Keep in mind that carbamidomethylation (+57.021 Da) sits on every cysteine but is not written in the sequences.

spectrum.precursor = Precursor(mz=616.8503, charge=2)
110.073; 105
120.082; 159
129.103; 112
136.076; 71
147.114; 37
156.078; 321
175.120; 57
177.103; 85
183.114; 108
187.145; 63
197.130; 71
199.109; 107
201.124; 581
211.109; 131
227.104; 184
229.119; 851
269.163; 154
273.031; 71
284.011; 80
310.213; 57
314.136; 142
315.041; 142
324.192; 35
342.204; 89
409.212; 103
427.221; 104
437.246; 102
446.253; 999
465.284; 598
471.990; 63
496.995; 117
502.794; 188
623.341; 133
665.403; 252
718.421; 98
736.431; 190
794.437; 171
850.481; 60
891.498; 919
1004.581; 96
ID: EVLPESLPVLH (0.99)
Precursor mass error: +3.9 ppm | Bond coverage: 7 of 10 | From protein: HAUS augmin-like complex subunit 6 (HAUS6, Q7Z4H7) | Stretches of unproven order: E1-V2, S6-L7, P8-V9
Fragment matches: 446.253 is y8(2+) | 891.498 is y8 | 229.119 is b2 | 465.284 is y4 | 201.124 is a2 | 156.078 is y1 | 665.403 is y6 | 502.794 is y9(2+) | 227.104 is internal PE | 794.437 is y7 | 269.163 is y2 | 314.136 is internal PES | 623.341 is internal PESLPV | 211.109 is b2-H2O | 199.109 is internal PE-CO | 110.073 is imm. H | 427.221 is internal LPES | 437.246 is y8-H2O(2+) | 1004.581 is y9 | 342.204 is b3 | 197.130 is internal PV | 310.213 is internal VLP | 324.192 is b3-H2O

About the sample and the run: In terms of species, the sample is from Homo sapiens. Peptides were fragmented with HCD.